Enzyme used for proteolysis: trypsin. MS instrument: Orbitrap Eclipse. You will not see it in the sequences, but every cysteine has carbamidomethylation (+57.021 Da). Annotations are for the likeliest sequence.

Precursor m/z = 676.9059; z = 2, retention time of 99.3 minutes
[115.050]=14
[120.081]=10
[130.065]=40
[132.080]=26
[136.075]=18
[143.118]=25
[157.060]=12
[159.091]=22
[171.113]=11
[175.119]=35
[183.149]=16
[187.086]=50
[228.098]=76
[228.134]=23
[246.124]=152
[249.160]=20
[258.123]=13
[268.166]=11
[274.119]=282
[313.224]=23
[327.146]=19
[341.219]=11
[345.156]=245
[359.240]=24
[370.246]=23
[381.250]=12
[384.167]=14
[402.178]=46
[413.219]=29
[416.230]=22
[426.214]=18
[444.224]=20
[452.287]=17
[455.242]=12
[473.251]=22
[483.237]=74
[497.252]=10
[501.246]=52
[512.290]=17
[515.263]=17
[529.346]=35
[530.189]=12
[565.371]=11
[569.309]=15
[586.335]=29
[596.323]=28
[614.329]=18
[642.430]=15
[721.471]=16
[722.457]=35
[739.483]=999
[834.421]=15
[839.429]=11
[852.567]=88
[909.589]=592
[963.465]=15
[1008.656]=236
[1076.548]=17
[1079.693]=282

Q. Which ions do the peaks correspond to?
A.
143.118 internal AV-CO
159.091 imm W
171.113 internal AV
175.119 y1
228.134 internal AVG
246.124 a2
258.123 internal WA
268.166 internal GIP
274.119 b2
327.146 b3-H2O
341.219 internal AVGI
345.156 b3
359.240 y3
370.246 y7(2+)
381.250 internal GIPI
416.230 a4
426.214 b4-H2O
444.224 b4
452.287 internal PIGIA
473.251 a5
483.237 b5-H2O
501.246 b5
529.346 y5
565.371 internal PIGIAI
586.335 a6
596.323 b6-H2O
614.329 b6
642.430 y6
722.457 y7-NH3
739.483 y7
852.567 y8
909.589 y9
1008.656 y10
1079.693 y11

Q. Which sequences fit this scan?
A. SWAVGIPIGIAIR (high)